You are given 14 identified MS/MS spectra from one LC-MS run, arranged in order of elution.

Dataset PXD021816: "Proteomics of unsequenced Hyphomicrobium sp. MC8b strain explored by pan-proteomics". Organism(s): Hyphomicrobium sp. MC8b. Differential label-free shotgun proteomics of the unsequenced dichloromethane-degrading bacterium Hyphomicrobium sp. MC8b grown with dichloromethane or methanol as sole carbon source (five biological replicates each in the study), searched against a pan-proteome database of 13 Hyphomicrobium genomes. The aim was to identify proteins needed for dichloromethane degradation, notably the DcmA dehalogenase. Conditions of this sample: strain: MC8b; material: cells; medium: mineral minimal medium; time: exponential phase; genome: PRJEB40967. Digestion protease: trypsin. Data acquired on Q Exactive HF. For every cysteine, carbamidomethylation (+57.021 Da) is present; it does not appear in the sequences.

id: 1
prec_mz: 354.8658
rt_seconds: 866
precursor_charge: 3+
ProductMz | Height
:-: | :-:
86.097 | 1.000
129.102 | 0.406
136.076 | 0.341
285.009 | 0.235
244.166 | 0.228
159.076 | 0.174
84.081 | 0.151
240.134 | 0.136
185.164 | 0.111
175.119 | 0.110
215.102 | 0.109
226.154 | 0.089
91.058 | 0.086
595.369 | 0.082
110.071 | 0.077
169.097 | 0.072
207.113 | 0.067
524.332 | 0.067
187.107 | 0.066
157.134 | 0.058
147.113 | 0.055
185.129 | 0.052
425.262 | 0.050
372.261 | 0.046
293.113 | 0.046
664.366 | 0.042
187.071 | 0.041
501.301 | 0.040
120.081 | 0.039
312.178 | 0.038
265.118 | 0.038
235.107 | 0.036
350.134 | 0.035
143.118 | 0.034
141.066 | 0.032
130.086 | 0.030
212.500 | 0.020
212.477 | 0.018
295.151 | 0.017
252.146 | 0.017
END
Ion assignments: 86.097: immonium L/I, 129.102: y1-H2O, 136.076: immonium Y, 244.166: y2, 159.076: int. DA-CO, 84.081: immonium K-NH3, 185.164: a2, 215.102: int. VD, 226.154: y2-H2O, 207.113: int. AY-CO, 187.107: int. VD-CO, 147.113: y1, 372.261: y3, 293.113: int. YE, 664.366: y5, 187.071: int. DA, 501.301: y4, 265.118: int. YE-CO, 235.107: int. AY, 350.134: int. DAY, 130.086: y1-NH3
Call: IVDAYEKPK [99%]

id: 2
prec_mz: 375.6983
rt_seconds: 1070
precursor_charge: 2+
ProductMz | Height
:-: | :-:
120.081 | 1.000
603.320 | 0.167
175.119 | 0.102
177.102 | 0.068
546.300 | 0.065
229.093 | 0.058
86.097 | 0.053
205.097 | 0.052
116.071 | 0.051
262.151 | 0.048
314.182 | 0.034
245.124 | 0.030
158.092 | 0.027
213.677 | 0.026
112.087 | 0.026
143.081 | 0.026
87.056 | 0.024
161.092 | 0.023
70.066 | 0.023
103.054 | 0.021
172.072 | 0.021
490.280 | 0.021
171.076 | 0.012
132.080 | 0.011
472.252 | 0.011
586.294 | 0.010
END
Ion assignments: 120.081: immonium F, 603.320: y6, 175.119: y1, 177.102: a2, 546.300: y5, 229.093: int. GGN, 86.097: immonium L/I, 205.097: b2, 262.151: y2, 245.124: y2-NH3, 158.092: y1-NH3, 112.087: immonium R-NH3, 87.056: immonium N, 172.072: int. GN, 472.252: y4-NH3, 586.294: y6-NH3
Call: FGGNISR [98%]

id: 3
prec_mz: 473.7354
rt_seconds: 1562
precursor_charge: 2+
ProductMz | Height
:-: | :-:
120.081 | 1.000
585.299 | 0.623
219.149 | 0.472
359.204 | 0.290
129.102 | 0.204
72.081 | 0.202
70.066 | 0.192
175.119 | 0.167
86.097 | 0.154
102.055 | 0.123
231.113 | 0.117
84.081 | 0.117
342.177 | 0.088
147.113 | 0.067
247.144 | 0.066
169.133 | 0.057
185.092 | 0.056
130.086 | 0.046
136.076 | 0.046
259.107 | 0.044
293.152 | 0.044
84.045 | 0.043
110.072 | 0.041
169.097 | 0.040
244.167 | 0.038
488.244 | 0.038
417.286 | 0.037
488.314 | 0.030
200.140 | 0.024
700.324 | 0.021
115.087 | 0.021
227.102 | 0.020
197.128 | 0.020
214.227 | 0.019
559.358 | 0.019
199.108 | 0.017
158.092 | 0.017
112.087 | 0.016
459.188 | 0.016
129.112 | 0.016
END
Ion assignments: 120.081: immonium F, 585.299: y5, 219.149: a2, 359.204: y3, 72.081: immonium V, 70.066: immonium P, 175.119: y1, 102.055: immonium E, 342.177: y3-NH3, 247.144: b2, 185.092: int. PS, 293.152: y5++, 84.045: immonium E-H2O, 488.244: y4, 700.324: y6, 227.102: int. PE, 199.108: int. PE-CO, 158.092: y1-NH3, 112.087: immonium R-NH3, 129.112: immonium R
Call: FVDPEPSR [99%]

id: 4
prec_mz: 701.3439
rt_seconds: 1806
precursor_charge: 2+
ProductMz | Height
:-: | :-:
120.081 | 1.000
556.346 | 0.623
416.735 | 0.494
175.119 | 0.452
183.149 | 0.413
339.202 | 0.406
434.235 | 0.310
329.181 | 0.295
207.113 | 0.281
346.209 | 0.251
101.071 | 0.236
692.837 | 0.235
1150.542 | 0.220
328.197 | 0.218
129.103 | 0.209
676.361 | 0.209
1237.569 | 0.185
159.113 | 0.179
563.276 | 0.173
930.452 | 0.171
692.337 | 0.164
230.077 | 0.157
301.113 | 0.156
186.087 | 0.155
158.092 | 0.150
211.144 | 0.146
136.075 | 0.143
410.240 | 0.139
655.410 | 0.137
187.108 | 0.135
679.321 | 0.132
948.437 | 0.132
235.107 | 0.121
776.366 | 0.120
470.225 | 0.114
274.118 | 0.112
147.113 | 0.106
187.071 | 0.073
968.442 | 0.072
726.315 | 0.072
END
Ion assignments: 120.081: immonium F, 416.735: y7++, 175.119: y1, 434.235: y4, 207.113: a2, 692.837: prec-H2O++ M+1, 1150.542: y10-NH3, 676.361: y6, 1237.569: y11-NH3, 563.276: y5, 692.337: prec-H2O++, 158.092: y1-NH3, 136.075: immonium Y, 235.107: b2, 274.118: b3-H2O, 968.442: b8, 726.315: b6
Call: FSGYDRIETGTR [99%]

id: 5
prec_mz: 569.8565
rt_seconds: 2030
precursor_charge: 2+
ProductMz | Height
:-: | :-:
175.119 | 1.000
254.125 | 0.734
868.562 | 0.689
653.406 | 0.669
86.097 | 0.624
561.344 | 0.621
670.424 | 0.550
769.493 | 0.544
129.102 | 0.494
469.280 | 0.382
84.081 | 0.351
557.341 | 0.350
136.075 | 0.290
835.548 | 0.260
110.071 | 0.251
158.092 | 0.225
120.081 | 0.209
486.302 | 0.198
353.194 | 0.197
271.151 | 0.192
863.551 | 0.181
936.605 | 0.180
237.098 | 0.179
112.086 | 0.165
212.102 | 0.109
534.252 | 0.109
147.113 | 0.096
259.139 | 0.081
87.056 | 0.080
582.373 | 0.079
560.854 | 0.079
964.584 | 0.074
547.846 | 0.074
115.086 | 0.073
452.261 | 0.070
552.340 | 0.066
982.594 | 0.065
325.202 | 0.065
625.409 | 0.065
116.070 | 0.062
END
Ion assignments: 175.119: y1, 254.125: b2-NH3, 868.562: y8, 653.406: b6, 86.097: immonium L/I, 561.344: prec-NH3++, 670.424: y6, 769.493: y7, 557.341: y5, 835.548: a8, 158.092: y1-NH3, 486.302: y4, 353.194: b3-NH3, 271.151: b2, 863.551: b8, 936.605: a9, 112.086: immonium R-NH3, 259.139: y2-NH3, 87.056: a1, 582.373: b5, 560.854: prec-H2O++, 964.584: b9, 452.261: b4-NH3, 625.409: a6
Call: NRVVLAPLTR [99%]

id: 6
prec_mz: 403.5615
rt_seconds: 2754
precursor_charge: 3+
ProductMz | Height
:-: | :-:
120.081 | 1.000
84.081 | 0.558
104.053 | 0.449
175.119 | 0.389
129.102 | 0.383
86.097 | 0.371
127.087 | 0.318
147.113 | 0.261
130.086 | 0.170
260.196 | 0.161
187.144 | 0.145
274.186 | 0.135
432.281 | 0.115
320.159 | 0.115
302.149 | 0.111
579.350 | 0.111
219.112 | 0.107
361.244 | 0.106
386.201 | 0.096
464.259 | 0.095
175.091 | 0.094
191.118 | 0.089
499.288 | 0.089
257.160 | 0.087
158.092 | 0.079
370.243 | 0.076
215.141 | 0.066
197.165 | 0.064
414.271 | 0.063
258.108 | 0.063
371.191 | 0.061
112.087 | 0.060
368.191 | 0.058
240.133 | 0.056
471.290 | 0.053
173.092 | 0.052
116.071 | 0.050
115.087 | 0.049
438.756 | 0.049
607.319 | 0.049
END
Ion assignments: 120.081: b2-H2O++, 84.081: immonium K-NH3, 104.053: immonium M, 129.102: y1-H2O, 86.097: immonium L/I, 147.113: y1, 130.086: y1-NH3, 260.196: y2, 187.144: int. TL-CO, 432.281: y4, 320.159: int. FAT, 302.149: int. FAT-H2O, 579.350: y5, 219.112: int. FA, 361.244: y3, 386.201: b3, 191.118: int. FA-CO, 499.288: b4, 257.160: b2, 215.141: int. TL, 414.271: y4-H2O, 258.108: int. QE, 371.191: int. QEL, 368.191: b3-H2O, 240.133: b2-NH3, 471.290: a4, 173.092: int. AT
Call: KQELMFATLK [99%]

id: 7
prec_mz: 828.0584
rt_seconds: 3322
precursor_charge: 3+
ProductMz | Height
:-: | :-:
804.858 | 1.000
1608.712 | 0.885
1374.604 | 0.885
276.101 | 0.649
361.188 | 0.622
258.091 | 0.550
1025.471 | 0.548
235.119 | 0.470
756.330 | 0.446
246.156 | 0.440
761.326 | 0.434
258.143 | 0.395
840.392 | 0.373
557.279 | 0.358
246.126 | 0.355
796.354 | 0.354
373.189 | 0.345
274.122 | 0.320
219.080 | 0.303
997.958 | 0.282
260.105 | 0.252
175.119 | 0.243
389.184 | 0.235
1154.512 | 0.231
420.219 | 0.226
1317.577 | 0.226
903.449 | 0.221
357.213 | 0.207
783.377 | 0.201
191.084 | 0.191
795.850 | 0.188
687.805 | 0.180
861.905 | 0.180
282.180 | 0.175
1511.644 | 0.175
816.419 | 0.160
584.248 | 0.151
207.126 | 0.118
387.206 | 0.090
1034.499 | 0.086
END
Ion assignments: 804.858: y15++, 1608.712: y15, 1374.604: y13, 276.101: b3, 361.188: a4, 258.091: b3-H2O, 1025.471: y10, 235.119: int. PH, 756.330: y14++, 246.156: y2, 258.143: int. SGL, 840.392: y8, 557.279: y5, 246.126: int. CL-CO, 796.354: y15-NH3++, 373.189: int. LVC, 274.122: int. CL, 219.080: b2, 997.958: y18++, 260.105: int. VC, 175.119: y1, 389.184: b4, 1154.512: y11, 420.219: y4, 1317.577: y12, 357.213: int. SGLV, 783.377: y7, 191.084: a2, 795.850: y15-H2O++, 687.805: y13++, 1511.644: y14, 584.248: int. PHGYE, 207.126: int. PH-CO, 387.206: int. CLL
Call: MSGLVCLLPHGYEGQGPEHSSAR [99%]

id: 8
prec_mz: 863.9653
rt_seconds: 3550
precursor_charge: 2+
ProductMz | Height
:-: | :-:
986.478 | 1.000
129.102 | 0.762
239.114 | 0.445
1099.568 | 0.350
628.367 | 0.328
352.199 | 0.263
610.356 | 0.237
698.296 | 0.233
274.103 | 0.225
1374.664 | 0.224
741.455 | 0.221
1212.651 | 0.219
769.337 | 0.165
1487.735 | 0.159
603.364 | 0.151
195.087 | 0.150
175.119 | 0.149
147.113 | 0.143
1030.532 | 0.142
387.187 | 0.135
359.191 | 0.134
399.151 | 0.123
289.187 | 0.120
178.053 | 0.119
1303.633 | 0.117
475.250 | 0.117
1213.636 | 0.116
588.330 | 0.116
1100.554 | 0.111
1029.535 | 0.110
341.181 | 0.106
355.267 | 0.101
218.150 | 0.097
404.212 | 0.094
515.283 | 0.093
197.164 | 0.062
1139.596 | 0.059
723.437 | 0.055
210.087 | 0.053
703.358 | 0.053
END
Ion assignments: 986.478: y10, 129.102: y1-H2O, 1099.568: y11, 628.367: b6, 610.356: b6-H2O, 274.103: b3, 741.455: b7, 1212.651: y12, 147.113: y1, 387.187: b4, 359.191: a4, 399.151: int. PADD, 289.187: y3, 475.250: y5, 588.330: y6, 355.267: int. LKI, 218.150: y2, 404.212: y4, 515.283: b5, 1139.596: b11, 723.437: b7-H2O, 703.358: y7
Call: ESGLKIIPADDLADAAK [99%]

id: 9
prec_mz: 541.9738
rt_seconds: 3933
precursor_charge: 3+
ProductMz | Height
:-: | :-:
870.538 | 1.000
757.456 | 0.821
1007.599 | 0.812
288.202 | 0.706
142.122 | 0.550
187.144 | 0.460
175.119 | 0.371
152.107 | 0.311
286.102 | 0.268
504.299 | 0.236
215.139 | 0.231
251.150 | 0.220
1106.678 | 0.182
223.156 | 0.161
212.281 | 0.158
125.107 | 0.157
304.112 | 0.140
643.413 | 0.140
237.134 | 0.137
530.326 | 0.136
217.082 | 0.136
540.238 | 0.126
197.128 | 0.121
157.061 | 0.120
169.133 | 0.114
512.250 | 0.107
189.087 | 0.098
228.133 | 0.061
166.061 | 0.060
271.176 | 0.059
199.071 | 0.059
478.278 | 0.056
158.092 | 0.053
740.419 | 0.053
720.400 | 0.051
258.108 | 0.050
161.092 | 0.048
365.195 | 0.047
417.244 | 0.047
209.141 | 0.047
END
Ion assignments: 870.538: y7, 757.456: y6, 1007.599: y8, 288.202: y2, 187.144: a2, 175.119: y1, 286.102: int. SSE-H2O, 504.299: y8++, 215.139: b2, 251.150: int. HL, 223.156: int. HL-CO, 304.112: int. SSE, 643.413: y5, 237.134: int. VH, 530.326: y4, 217.082: int. SE, 197.128: b2-H2O, 189.087: int. TS, 228.133: int. LN, 271.176: y2-NH3, 199.071: int. SE-H2O, 478.278: int. HLNI, 158.092: y1-NH3, 161.092: int. TS-CO, 365.195: int. HLN, 417.244: y3, 209.141: int. VH-CO
Call: LTSSEVHLNILEIR [99%]

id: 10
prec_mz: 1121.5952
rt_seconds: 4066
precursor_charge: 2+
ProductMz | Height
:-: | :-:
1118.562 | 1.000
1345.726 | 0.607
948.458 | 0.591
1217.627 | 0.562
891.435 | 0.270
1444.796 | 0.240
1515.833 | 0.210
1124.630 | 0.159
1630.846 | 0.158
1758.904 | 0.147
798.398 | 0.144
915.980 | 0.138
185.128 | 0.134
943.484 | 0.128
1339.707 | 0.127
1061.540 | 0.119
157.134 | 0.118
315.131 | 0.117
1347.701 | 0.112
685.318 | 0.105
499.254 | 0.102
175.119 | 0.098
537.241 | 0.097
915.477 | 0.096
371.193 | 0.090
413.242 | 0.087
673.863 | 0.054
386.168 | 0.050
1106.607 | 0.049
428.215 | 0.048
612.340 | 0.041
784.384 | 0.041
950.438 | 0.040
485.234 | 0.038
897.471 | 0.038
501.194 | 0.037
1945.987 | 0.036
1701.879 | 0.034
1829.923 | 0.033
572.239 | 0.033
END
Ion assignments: 1118.562: y11, 1345.726: y13, 948.458: y9, 1217.627: y12, 891.435: y8, 1444.796: y14, 1515.833: y15, 1124.630: b12, 1630.846: y16, 1758.904: y18, 798.398: b9, 915.980: y19++ M+1, 185.128: b2, 1061.540: y10, 157.134: a2, 315.131: int. DAGA, 175.119: y1, 537.241: y4, 915.477: y19++, 413.242: b4, 1106.607: b12-H2O, 612.340: b7, 897.471: b10, 1701.879: y17
Call: ALIDAGADAVKVGIGPGSICTTR [99%]

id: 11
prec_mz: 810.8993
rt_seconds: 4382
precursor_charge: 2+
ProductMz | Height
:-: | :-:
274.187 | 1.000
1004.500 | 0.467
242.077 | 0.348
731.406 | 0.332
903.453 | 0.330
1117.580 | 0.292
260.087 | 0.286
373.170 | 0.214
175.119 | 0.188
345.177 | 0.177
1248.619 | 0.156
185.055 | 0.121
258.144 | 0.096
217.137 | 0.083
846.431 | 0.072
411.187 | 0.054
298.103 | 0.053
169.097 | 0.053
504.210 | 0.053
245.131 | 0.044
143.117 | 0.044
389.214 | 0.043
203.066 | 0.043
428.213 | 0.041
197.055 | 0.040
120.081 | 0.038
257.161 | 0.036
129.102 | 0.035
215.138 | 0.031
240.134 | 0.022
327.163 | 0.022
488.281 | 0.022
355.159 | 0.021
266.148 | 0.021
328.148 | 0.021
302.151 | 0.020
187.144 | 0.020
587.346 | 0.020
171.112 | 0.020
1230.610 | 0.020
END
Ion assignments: 274.187: y2, 1004.500: y10, 242.077: b3-H2O, 731.406: y7, 903.453: y9, 1117.580: y11, 260.087: b3, 373.170: b4, 175.119: y1, 345.177: a4, 1248.619: y12, 185.055: b2-H2O, 258.144: int. SGL, 217.137: int. LM-CO, 846.431: y8, 504.210: b5, 245.131: int. LM, 143.117: int. GL-CO, 389.214: y3, 203.066: b2, 257.161: y2-NH3, 215.138: int. LT, 240.134: int. SGL-H2O, 488.281: y4, 355.159: b4-H2O, 302.151: int. GLM, 187.144: int. LT-CO, 587.346: y5, 171.112: int. GL, 1230.610: y12-H2O
Call: DSGLMLTGDGSVVDVR [99%]

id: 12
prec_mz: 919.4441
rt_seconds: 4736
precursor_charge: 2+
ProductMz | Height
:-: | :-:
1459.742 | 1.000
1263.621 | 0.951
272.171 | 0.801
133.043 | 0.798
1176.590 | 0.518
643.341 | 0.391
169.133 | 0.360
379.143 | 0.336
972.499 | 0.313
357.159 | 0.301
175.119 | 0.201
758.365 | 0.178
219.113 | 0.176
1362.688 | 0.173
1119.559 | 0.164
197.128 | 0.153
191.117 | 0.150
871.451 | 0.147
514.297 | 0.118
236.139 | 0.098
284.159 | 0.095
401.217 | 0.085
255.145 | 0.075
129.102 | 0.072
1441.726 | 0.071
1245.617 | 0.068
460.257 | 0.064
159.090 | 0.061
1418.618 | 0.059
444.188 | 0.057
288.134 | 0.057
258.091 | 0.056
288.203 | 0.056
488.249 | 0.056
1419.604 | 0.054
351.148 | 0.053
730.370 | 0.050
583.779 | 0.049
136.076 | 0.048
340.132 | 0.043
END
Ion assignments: 1459.742: y13, 1263.621: y11, 272.171: y2, 133.043: immonium C(cam), 1176.590: y10, 643.341: y5, 169.133: int. PV-CO, 379.143: b3, 972.499: y8, 357.159: int. CPV, 175.119: y1, 758.365: y6, 219.113: b2, 1362.688: y12, 1119.559: y9, 197.128: int. PV, 191.117: a2, 871.451: y7, 514.297: y4, 284.159: int. PVS, 401.217: y3, 255.145: y2-NH3, 1441.726: y13-H2O, 1245.617: y11-H2O, 444.188: int. CPVS, 258.091: int. CP, 488.249: int. PVSGF, 351.148: a3, 730.370: y13++
Call: FACPVSGFTIDEIEPR [99%]

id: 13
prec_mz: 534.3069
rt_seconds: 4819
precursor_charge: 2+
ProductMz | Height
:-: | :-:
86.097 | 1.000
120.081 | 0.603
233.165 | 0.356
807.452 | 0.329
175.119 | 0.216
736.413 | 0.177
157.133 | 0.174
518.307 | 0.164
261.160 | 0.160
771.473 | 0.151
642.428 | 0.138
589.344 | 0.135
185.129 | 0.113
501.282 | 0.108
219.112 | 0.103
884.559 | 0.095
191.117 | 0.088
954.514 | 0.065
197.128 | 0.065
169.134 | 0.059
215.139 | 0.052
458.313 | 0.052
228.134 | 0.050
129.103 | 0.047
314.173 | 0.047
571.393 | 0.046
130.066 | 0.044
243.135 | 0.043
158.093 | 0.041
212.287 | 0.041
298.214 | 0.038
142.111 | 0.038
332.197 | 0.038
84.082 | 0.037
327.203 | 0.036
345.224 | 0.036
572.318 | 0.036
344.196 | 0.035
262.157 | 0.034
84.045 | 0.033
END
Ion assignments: 86.097: immonium L/I, 120.081: immonium F, 233.165: a2, 807.452: y7, 175.119: y1, 736.413: y6, 518.307: y4, 261.160: b2, 589.344: y5, 501.282: y4-NH3, 219.112: int. FA, 191.117: int. FA-CO, 954.514: y8, 197.128: int. PV, 169.134: int. PV-CO, 158.093: y1-NH3, 332.197: b3, 572.318: y5-NH3, 344.196: int. PVF
Call: IFAFAPVFR [99%]

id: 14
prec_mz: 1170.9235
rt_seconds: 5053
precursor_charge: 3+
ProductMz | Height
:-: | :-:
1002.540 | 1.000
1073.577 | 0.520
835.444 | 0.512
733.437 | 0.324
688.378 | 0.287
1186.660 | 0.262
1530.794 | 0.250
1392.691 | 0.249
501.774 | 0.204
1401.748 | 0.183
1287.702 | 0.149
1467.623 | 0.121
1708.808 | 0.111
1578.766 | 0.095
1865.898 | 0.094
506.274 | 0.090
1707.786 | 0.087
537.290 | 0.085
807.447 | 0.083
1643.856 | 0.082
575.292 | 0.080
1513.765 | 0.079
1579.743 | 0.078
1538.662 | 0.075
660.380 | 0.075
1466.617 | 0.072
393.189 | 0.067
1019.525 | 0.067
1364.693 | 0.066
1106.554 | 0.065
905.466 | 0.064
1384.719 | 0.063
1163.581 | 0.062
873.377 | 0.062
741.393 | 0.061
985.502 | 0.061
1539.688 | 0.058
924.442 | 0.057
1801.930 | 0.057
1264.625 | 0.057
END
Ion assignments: 835.444: b7, 733.437: y6, 688.378: b6, 1392.691: b14, 1578.766: b15, 1865.898: b18, 506.274: y4, 1707.786: b16, 807.447: a7, 575.292: b5, 660.380: a6, 393.189: y3, 1019.525: b9, 1364.693: a14, 1106.554: b10, 1163.581: b11, 924.442: b18-H2O++, 1264.625: b12
Call: DGRVFIFPSSGTGAWESAIENTLAVGDKVLMSR [90%]